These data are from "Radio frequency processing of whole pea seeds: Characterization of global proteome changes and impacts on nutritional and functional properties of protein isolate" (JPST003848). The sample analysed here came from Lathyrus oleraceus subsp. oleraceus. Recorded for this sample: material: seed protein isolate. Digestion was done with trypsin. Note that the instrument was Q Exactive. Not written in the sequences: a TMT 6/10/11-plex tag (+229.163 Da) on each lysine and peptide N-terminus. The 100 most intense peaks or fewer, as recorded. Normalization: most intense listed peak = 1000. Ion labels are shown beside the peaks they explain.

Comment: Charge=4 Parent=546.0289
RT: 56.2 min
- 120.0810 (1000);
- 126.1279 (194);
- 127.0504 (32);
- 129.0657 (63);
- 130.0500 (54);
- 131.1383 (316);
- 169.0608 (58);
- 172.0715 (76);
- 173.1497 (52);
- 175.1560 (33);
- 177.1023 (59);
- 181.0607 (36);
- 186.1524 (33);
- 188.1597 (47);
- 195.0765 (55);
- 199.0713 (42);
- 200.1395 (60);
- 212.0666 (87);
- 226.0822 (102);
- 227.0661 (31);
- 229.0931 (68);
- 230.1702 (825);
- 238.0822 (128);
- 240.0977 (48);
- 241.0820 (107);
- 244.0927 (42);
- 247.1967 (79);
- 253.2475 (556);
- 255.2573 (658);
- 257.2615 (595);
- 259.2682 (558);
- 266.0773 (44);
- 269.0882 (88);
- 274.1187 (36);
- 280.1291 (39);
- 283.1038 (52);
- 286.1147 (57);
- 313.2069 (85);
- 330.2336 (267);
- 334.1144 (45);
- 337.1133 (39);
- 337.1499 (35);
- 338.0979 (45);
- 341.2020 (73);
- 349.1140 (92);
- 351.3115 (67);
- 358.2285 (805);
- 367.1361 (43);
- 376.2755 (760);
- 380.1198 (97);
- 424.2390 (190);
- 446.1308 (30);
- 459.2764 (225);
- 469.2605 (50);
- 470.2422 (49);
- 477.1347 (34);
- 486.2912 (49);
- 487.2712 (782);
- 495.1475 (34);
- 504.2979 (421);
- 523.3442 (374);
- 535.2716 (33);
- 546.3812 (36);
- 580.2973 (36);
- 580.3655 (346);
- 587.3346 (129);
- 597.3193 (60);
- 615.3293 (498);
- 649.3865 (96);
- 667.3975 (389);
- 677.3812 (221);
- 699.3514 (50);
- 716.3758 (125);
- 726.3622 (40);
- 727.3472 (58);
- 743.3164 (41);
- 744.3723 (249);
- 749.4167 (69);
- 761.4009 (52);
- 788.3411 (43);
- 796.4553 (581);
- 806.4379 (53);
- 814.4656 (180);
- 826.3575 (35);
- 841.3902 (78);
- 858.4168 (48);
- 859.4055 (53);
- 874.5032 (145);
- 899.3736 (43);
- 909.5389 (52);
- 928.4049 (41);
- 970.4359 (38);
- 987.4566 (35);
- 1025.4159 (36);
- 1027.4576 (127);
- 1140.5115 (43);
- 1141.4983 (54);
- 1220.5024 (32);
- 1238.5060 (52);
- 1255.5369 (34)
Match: none found
Precursor neutral mass: 2180.086 Da